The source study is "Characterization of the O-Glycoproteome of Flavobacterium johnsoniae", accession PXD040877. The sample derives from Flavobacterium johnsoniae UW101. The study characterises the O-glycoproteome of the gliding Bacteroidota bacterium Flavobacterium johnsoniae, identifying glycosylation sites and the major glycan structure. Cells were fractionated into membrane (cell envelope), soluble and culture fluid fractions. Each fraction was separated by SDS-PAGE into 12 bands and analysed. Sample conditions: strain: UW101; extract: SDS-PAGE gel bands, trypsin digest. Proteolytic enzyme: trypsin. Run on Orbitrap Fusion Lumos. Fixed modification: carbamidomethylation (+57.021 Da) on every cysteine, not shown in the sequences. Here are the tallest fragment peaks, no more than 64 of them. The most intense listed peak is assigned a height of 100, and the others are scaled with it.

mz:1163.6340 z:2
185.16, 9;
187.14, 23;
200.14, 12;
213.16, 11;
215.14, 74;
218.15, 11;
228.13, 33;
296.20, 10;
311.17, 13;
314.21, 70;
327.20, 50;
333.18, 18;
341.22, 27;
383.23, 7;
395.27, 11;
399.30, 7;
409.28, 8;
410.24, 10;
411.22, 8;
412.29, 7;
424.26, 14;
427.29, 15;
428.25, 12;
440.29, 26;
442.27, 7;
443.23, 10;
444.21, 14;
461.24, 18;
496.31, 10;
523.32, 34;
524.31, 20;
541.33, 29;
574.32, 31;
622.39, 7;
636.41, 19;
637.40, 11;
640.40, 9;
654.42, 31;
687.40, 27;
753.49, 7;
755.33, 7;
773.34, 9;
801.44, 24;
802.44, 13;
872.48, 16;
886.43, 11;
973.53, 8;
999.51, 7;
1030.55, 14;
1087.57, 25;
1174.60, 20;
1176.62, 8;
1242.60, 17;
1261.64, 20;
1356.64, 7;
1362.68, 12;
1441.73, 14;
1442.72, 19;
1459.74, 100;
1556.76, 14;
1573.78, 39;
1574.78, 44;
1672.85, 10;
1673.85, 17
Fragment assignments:
y2: 218.15
y3: 333.18
y4: 461.24
y5: 574.32
y6: 687.40
y7: 801.44
y8: 872.48
y9: 973.53
y10: 1030.55
y11: 1087.57
y12: 1174.60
y13: 1261.64
y14: 1362.68
y15: 1459.74
y16: 1573.78
y17: 1672.85
b2: 215.14
b3: 314.21
b4: 427.29
b5: 541.33
b6: 654.42
b7: 753.49
y2-18: 200.14
y4-18: 443.23
y4-17: 444.21
y15-18: 1441.73
y15-17: 1442.72
y16-17: 1556.76
b3-18: 296.20
b4-18: 409.28
b5-18: 523.32
b5-17: 524.31
b6-18: 636.41
a2: 187.14
a4: 399.30
int IV-28: 185.16
int IV: 213.16
int IN: 228.13
int VNP: 311.17
int VIN: 327.20
int INL: 341.22
int LVNP: 424.26
int IVIN: 440.29
y16 M+1: 1574.78
y17 M+1: 1673.85
What it could be:
1) TIVINLVNPTSSGGTANLLQDAK: 0.99
Modified residues: none
Molecular formula: C100H172N28O35
Calculated monoisotopic mass: 2325.2540 Da
Precursor error: -0.2 ppm
Intensity explained: 86%
Source protein: Hypothetical lipoprotein (Fjoh_0823, A5FLQ8)
Taxon: Flavobacterium johnsoniae